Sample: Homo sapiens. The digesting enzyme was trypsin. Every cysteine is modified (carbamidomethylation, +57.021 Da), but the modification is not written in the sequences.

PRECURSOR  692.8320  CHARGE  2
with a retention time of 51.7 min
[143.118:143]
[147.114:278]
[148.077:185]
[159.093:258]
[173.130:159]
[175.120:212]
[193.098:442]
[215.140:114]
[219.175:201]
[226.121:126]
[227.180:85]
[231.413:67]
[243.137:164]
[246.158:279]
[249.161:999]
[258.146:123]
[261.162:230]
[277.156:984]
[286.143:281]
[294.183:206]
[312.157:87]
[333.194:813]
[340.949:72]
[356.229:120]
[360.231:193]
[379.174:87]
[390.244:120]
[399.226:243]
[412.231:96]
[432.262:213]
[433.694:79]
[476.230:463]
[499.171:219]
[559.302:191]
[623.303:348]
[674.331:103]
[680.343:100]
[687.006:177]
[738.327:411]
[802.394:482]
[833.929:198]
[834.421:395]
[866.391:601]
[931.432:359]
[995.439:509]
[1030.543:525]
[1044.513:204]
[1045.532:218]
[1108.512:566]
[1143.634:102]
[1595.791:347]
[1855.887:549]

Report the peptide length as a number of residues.
11 amino acid residues.

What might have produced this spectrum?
{"YLLEQDFPGM[Oxidation]R": 0.99}

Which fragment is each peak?
175.120: y1 +R; 379.174: y3 +GM[Oxidation]; 476.230: y4 +P; 623.303: y5 +F; 312.157: y5^2; 738.327: y6 +D; 866.391: y7 +Q; 433.694: y7^2; 995.439: y8 +E; 1108.512: y9 +L; 277.156: b2 +YL; 390.244: b3 +L; 412.231: y4-64; 559.302: y5-64; 674.331: y6-64; 931.432: y8-64; 1044.513: y9-64; 249.161: a2

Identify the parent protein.
EH domain-containing protein 3 (EHD3, Q9NZN3), residues 77 to 87 (shared; other genes: 1).

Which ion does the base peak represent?
That's a2 at m/z 249.161, in other words the first 2 residues (YL), charge 1+, minus CO.

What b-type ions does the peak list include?
b2 and b3.

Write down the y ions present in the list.
y1, y3, y4, y5, y6, y7, y8 and y9.